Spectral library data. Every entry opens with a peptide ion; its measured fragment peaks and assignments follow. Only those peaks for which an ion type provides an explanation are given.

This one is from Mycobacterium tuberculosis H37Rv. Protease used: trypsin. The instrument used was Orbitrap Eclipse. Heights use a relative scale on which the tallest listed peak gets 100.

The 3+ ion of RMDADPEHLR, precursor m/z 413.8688
110.071 45 imm H
136.065 14 b2-NH3++
158.093 25 y1-NH3+
175.119 100 y1+
213.135 14 y3++
271.179 10 y2-NH3+
288.203 16 y2+
326.182 26 y5++
403.176 34 b3+
425.262 41 y3+
474.212 18 b4+
536.298 11 y4-H2O+
554.308 24 y4+
572.207 13 b5-NH3+
589.242 69 b5+
651.355 16 y5+
Reliability: very strong